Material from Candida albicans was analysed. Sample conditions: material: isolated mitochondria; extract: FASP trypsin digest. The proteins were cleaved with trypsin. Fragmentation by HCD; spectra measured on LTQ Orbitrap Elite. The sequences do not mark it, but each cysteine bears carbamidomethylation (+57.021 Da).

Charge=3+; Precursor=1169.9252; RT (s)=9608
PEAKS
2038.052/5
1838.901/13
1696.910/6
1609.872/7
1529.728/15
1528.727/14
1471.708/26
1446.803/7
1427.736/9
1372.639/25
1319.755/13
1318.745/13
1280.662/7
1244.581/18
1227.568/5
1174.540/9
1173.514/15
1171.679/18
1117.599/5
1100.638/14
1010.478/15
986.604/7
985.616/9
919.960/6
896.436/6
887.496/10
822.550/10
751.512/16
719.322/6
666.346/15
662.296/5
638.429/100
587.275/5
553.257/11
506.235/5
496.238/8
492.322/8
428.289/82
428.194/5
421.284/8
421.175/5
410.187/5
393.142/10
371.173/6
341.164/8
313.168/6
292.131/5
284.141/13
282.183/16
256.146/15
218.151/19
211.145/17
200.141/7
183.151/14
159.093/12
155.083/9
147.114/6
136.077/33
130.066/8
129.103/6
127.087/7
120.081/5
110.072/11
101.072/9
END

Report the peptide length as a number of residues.
31 residues.

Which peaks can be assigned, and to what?
101.07 (immonium Q), 110.07 (immonium H), 120.08 (immonium F), 127.09 (internal GP-CO), 129.10 (y1-H2O), 136.08 (immonium Y), 147.11 (y1), 155.08 (internal GP), 159.09 (immonium W), 183.15 (internal IP-CO), 200.14 (y2-H2O), 211.15 (internal IP), 218.15 (y2), 256.15 (internal PW-CO), 282.18 (internal AIP), 284.14 (internal PW), 292.13 (internal YQ), 341.16 (b3-H2O), 371.17 (internal PWS), 421.18 (internal ADYA), 421.28 (internal IPLP), 428.19 (internal GPWS), 428.29 (y4), 492.32 (internal PLPLA), 496.24 (b4), 553.26 (b5), 587.28 (b10 2+), 638.43 (y6), 662.30 (internal PWSYQ), 666.35 (b6), 751.51 (y7), 822.55 (y8), 896.44 (b8), 985.62 (y9), 1010.48 (b9), 1100.64 (y10), 1171.68 (y11), 1244.58 (b11), 1318.75 (y12), 1319.76 (y12 13C), 1372.64 (b12), 1446.80 (y13), 1471.71 (b13), 1528.73 (b14), 1529.73 (b14 13C), 1609.87 (y14), 1696.91 (y15)

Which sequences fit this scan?
NMIHGITENYAQVGPWSYQFADYAIPLPLAK
Certainty: firm